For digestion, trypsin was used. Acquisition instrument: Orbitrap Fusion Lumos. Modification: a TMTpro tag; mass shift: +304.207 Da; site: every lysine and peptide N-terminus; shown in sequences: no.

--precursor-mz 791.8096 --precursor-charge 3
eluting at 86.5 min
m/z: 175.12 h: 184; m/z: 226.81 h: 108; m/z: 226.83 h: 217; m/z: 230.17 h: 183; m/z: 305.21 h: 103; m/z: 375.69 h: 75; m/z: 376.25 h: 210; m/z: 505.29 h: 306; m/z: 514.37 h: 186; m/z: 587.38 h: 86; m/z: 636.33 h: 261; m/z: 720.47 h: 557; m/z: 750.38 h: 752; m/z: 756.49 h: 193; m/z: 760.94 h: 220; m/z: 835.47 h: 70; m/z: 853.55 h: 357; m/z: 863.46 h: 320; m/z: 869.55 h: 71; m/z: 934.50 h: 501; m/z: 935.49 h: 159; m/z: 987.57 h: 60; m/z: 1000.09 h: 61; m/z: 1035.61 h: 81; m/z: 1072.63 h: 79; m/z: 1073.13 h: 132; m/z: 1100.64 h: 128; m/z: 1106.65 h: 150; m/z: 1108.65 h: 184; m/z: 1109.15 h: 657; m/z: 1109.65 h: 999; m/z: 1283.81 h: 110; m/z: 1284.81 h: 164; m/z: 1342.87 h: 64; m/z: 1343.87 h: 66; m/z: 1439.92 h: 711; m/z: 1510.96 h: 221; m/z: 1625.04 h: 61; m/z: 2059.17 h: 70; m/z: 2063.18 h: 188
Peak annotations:
- y1 +R, 175.12
- y4 +LLL, 514.37
- y7 +PLE, 853.55
- y9 +GK, 1342.87
- y10 +P, 1439.92
- y10^2, 720.47
- y11 +A, 1510.96
- y13^2 +NI, 869.55
- b1 +A, 376.25
- b2 +E, 505.29
- b3 +M, 636.33
- b4 +N, 750.38
- b5 +I, 863.46
- b6 +A, 934.50
- b9^2 +PGK, 760.94
- a5, 835.47
- internal PGK, 587.38
- tag ion, 305.21
- y9 M+1, 1343.87
Likeliest peptide: AEMNIAPGKPLELLLR
Conf.: 0.99
Modified residues: only the fixed ones | Elemental formula: C95[13C]14H187N23[15N]4O28S | Theoretical neutral mass: 2372.4111 Da | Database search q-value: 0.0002 | Residues whose order the peaks leave open: G8-K9, P10-E12